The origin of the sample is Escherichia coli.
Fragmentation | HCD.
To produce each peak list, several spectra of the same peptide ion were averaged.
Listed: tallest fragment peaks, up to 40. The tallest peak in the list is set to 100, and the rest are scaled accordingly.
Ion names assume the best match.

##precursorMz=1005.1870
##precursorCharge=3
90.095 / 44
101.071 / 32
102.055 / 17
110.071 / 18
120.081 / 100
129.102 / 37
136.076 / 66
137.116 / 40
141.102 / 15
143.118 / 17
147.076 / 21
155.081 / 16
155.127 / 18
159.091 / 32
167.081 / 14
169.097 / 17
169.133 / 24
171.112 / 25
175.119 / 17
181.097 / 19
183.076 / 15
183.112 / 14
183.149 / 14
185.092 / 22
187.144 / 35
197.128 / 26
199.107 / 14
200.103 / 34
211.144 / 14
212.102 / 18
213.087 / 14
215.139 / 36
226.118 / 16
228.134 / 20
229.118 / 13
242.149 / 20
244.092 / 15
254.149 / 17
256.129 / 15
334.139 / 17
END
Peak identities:
mz,ion
101.071,Q immonium
102.055,E immonium
120.081,F immonium
137.116,y1-H2O
155.127,y1
185.092,b2-H2O
256.129,b3-H2O
First choice: TTAAAC(+57.02)LMTEAPSFANPTALAELSIQVVK(+8.01)
Assignment confidence: 60%
Other possibilities: VDPTNDRLSALVEIYRMMRPGEPPTR 15%
Another sequence also explains some of the peaks.